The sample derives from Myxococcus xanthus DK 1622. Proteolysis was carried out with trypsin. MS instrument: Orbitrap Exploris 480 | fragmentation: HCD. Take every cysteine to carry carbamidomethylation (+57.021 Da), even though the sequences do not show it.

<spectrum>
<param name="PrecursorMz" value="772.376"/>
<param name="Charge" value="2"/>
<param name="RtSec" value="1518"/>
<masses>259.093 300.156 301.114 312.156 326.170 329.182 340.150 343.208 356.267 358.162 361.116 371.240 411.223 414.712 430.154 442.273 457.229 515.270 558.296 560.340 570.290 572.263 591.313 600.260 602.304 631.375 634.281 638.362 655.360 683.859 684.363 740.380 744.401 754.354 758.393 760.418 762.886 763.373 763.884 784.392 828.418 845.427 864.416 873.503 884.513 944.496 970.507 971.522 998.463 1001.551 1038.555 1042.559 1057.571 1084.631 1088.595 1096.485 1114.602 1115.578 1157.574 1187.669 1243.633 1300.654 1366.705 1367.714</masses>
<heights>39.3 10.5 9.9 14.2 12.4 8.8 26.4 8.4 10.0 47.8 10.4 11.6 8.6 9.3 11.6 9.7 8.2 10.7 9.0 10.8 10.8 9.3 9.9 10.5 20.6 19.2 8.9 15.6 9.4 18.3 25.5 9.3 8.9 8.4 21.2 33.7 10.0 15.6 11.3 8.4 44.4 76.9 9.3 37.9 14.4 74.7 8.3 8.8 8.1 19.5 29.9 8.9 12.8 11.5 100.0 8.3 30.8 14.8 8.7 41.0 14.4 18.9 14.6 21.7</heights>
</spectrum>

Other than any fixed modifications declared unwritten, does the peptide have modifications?
Negative.

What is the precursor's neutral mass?
Subtract 1.00728 from the m/z and multiply the result by 2: 1542.737 Da.

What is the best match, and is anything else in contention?
NEGEGIVSGVSGPWR
ID confidence: 99%
Lower-ranked matches: n/a

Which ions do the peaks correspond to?
515.270 -> y4, 602.304 -> y5, 758.393 -> y7, 845.427 -> y8, 944.496 -> y9, 1057.571 -> y10, 1114.602 -> y11, 1243.633 -> y12, 1300.654 -> y13, 301.114 -> b3, 430.154 -> b4, 600.260 -> b6, 740.380 -> y7-H2O, 572.263 -> a6, 763.373 -> p-H2O(2+), 300.156 -> int EGI
Probably mixed in: EEVVSQLEAGGSVLK, 2+, precursor 772.91. Ions: 259.093 -> b2, 358.162 -> b3, 457.229 -> b4, 560.340 -> y6, 631.375 -> y7, 760.418 -> y8, 873.503 -> y9, 1088.595 -> y11